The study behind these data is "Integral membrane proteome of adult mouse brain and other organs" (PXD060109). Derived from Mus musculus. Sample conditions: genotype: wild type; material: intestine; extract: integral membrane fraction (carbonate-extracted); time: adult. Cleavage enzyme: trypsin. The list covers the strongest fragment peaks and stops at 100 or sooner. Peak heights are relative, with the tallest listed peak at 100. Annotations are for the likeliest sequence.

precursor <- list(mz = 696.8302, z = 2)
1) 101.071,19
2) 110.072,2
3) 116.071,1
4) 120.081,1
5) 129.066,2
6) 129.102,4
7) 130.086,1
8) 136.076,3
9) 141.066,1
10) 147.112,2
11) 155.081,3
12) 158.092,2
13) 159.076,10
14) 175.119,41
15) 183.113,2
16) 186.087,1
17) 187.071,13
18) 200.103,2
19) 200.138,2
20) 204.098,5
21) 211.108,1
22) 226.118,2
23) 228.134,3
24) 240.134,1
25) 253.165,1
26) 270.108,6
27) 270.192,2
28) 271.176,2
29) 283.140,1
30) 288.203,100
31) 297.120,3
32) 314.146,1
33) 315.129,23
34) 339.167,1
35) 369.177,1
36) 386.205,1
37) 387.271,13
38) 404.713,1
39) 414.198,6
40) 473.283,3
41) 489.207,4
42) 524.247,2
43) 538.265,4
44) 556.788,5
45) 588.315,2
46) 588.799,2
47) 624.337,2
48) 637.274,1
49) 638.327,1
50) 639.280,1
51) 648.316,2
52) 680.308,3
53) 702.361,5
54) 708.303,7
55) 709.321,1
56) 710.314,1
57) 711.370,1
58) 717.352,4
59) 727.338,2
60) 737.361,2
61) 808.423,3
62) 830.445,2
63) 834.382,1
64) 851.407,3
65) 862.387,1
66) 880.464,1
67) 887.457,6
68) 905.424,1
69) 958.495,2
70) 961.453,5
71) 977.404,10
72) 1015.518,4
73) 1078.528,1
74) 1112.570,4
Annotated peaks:
175.12	y(1) +R
288.20	y(2) +L
387.27	y(3) +V
538.27	y(4) +C(triox)
737.36	y(6) +AQ
851.41	y(7) +N
1078.53	y(9) +VQ
187.07	b(2) +DA
315.13	b(3) +Q
414.20	b(4) +V
727.34	b(7) +QNA
158.09	y(1)-17
270.19	y(2)-18
271.18	y(2)-17
834.38	y(7)-17
297.12	b(3)-18
524.25	b(5)-18
709.32	b(7)-18
710.31	b(7)-17
159.08	a(2)
386.21	a(4)
186.09	internal NA
200.10	internal AQ
200.14	internal QV-28
228.13	internal QV
314.15	internal QNA
101.07	imm(Q)
Interpretation: DAQVQNAQC(triox)VLR
Estimated probability: 90%
Mods: trioxidation on C9
Calculated mass: 1391.6463 Da
Error: -0.3 ppm
Share of listed intensity explained: 67%
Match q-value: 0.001
Protein's organism: Mus musculus
Measured neutral mass: 1391.646 Da
Stretches of unproven order: D1-A2